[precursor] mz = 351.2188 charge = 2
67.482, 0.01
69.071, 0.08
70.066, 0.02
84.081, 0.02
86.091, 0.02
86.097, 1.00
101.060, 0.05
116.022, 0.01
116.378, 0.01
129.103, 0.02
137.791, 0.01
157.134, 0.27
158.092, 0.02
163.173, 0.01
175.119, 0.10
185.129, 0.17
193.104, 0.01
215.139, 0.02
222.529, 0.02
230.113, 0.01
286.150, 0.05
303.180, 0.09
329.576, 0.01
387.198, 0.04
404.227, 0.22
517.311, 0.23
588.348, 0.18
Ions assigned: 175.119 is y_1+; 303.180 is y_3+; 404.227 is y_4+; 517.311 is y_5+; 588.348 is y_6+; 185.129 is b_2+; 158.092 is y_1-NH3+; 286.150 is y_3-NH3+; 387.198 is y_4-NH3+; 157.134 is a_2+; 215.139 is internal-IT; 230.113 is internal-TGA; 86.097 is imm(L/I)
Best hit: IAITGAR (confidence 99%)
Calculated monoisotopic mass: 700.4232 Da
Matched intensity: 89%
Cleavages seen: 5 of 6
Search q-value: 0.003
From protein: NAD-dependent epimerase/dehydratase domain-containing protein (SMACR_08813, A0A8S8ZDX6)
Neutral mass: 700.423 Da

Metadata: Organism of origin: Sordaria macrospora. Sample conditions: genotype: wild type; medium: SWG medium. Proteins were proteolysed with trypsin. Spectra were recorded on Q Exactive HF using HCD fragmentation.